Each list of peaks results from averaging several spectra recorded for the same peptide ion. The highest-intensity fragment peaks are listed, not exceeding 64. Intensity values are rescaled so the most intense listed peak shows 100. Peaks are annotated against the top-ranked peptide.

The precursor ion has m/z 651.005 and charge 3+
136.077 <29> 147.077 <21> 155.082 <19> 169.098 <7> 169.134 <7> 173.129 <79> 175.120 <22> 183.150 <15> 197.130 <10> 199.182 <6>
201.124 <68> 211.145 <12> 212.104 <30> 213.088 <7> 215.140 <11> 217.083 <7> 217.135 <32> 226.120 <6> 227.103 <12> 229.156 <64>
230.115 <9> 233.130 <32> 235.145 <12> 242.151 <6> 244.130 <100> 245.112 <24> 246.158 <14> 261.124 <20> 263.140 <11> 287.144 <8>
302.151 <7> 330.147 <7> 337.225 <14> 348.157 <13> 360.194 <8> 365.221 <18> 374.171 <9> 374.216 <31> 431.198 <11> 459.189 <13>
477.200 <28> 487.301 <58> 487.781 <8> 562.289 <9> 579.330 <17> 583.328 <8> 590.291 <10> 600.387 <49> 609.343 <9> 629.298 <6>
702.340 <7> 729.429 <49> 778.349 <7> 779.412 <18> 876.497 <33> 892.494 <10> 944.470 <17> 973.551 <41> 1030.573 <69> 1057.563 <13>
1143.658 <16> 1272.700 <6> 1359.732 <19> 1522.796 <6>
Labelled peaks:
y1	175.12
y2	246.16
y3	374.22
y4	487.30
y5	600.39
y6	729.43
y6++	365.22
y7	876.50
y8	973.55
y9	1030.57
y10	1143.66
y11	1272.70
y12	1359.73
y13	1522.80
b2	201.12
a2	173.13
int GP	155.08
int SE	217.08
int PY-CO	233.13
int LQ	242.15
int PY	261.12
int GPF	302.15
int PYS-H2O	330.15
int PYS	348.16
int PFE	374.17
int GPFE	431.20
int PYSE	477.20
int PYSEI	590.29
Imm-Y	136.08
Possible sequences:
1. SLMPYSEIGPFELLQAR, almost certain
Modifications: none | Intensity explained: 58% | Order not fixed by the main ion series: S1-L2, M3-P4

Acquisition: Sample source (organism): Escherichia coli. Acquired with HCD fragmentation.